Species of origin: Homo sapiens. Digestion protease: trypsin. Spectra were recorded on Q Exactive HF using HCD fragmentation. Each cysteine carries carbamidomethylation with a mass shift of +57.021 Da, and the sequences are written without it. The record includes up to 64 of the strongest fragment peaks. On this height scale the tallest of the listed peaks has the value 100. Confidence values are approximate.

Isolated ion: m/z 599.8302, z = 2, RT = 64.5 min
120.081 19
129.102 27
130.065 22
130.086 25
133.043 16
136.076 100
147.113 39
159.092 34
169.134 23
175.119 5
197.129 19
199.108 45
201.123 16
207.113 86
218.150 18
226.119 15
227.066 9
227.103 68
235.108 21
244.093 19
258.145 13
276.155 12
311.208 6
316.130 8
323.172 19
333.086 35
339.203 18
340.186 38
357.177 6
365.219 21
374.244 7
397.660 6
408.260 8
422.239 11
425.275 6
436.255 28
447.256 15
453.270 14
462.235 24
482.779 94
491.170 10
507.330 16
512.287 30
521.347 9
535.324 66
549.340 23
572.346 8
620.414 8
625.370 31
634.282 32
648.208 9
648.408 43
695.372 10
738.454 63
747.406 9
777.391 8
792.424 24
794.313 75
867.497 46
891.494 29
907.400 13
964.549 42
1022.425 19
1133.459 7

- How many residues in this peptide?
  The peptide is 10 residues long.

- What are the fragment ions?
  136.076 imm Y, 482.779 y8²⁺, 207.113 a2, 738.454 y6, 867.497 y7, 964.549 y8, 147.113 y1, 340.186 int(PEL), 625.370 y5, 512.287 y4, 129.102 y1-H2O, 130.086 y1-NH3, 365.219 y3, 235.108 b2, 120.081 imm F, 218.150 y2, 201.123 y2-NH3, 453.270 int(PELL), 747.406 int(PELLFF), 374.244 int(LLF)

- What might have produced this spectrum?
  YAPELLFFAK (99%)

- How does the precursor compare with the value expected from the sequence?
  The mass error is +2.0 ppm, as the calculated m/z is 599.8290.

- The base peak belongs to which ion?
  m/z 136.076 is assigned as imm Y, that is, the immonium ion of tyrosine.

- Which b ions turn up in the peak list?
  b2.